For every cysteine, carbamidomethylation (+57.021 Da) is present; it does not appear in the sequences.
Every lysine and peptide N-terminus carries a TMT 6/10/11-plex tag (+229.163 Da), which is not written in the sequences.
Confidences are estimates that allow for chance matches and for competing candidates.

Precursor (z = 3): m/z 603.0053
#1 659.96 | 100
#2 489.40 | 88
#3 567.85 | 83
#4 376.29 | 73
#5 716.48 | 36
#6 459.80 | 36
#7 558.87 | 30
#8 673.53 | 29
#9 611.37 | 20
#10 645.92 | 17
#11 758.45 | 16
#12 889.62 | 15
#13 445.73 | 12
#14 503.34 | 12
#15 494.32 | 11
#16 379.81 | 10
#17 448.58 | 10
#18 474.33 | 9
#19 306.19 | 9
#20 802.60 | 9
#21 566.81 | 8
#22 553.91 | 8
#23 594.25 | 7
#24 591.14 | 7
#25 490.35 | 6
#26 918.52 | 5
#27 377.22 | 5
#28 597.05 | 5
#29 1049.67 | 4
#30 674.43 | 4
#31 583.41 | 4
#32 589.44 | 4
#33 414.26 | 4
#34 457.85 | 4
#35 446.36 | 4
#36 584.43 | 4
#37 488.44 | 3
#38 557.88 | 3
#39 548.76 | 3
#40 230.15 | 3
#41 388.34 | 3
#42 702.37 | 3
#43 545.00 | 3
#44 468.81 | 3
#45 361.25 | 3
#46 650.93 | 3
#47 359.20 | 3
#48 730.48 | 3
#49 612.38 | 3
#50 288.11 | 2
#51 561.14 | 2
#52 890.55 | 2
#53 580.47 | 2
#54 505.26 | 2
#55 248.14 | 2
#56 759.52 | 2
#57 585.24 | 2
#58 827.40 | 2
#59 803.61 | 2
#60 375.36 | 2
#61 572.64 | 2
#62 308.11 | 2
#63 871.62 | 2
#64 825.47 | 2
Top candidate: MIHFCSEALLK
Reliability: 99%
Lower-ranked matches: -
Modified residues: only the fixed ones
Formula: C76[13C]8H137N17[15N]2O20S2
Calculated monoisotopic mass: 1805.9938 Da
Precursor mass error: +0.2 ppm
Intensity explained: 83%
Bond coverage: 9 of 10
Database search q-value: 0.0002
Protein match: E3 ubiquitin-protein ligase HECTD1 (HECTD1, Q9ULT8)
Protein positions: 551-561
Precursor neutral mass: 1805.994 Da
Identified fragments:
- b3^2, 306.19
- b1, 361.25
- y1, 376.29
- y1 13C, 377.22
- b4^2, 379.81
- y6^2 or y9^3, 445.73
- a2, 446.36
- b5^2, 459.80
- b2, 474.33
- y2, 489.40
- y2 13C, 490.35
- b6-H2O^2, 494.32
- b6^2, 503.34
- b7-H2O^2, 558.87
- b7^2, 567.85
- a3, 583.41
- b3, 611.37
- b3 13C, 612.38
- b9-H2O^2, 650.93
- b9^2, 659.96
- y4, 673.53
- y4 13C, 674.43
- b10^2, 716.48
- a4, 730.48
- b4, 758.45
- b4 13C, 759.52
- y5, 802.60
- y5 13C, 803.61
- y6, 889.62
- y6 13C, 890.55
- b5, 918.52
- y7, 1049.67

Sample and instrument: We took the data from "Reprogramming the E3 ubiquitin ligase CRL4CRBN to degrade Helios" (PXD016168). Sample source (organism): Homo sapiens. The sample: run type: fraction series; strain: Jurkat; material: cells; health: T-cell acute lymphoblastic leukemia cell line; time: 4 hours; tmt channels: vehicle (DMSO) x3, ALV1 1 µM, ALV2 1 µM; fraction: 24. Proteins were subjected to digestion with trypsin. Acquired on Orbitrap Fusion Lumos with CID. Fragment masses are of low resolution, good to about 0.5 m/z.